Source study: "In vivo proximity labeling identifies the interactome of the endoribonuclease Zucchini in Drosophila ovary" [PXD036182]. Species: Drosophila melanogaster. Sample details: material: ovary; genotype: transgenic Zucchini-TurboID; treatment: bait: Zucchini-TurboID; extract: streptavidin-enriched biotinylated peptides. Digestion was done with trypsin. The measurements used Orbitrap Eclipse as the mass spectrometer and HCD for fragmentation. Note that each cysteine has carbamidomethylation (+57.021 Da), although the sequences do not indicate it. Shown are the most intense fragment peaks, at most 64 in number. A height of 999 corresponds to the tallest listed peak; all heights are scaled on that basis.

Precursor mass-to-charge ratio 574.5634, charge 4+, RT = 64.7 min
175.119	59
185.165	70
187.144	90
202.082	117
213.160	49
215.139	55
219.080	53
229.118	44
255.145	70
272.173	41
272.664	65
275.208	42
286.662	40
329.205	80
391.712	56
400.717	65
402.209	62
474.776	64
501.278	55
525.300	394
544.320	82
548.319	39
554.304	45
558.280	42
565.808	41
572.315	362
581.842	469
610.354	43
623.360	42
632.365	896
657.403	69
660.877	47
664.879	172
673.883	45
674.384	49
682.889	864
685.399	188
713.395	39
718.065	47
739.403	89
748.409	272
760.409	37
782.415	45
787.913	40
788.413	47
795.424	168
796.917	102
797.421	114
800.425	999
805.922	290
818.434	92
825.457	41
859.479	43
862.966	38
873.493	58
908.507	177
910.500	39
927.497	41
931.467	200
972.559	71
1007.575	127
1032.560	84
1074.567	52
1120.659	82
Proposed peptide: SGTRVALDMTTLTIMRYLPR
Confidence in the match: near certain, 99%
Formula: C99H171N29O29S2 | Bond coverage: 13 of 19 | Observed mass: 2294.224 Da
Peak annotations: {"y1": 175.119, "y2": 272.173, "y4": 548.319, "y7^2": 474.776, "y8^2": 525.300, "y9^2": 581.842, "y10^2": 632.365, "y11^2": 682.889, "y12^2": 748.409, "y13^2": 805.922, "b4": 402.209, "b5": 501.278, "b6": 572.315, "b6^2": 286.662, "b7": 685.399, "b8": 800.425, "b8^2": 400.717, "b9": 931.467, "y2-NH3": 255.145, "y6-NH3": 818.434, "y8-NH3": 1032.560, "y10-H2O^2": 623.360, "y11-H2O^2": 673.883, "y12-H2O^2": 739.403, "y13-H2O^2": 796.917, "b6-H2O": 554.304, "b8-H2O": 782.415, "b8-H2O^2": 391.712, "b11-H2O^2": 558.280, "a6": 544.320, "a7": 657.403, "int. TL-CO": 187.144, "int. TL": 215.139, "int. LD": 229.118, "y11-H2O^2+i": 674.384, "y13-H2O^2+i": 797.421}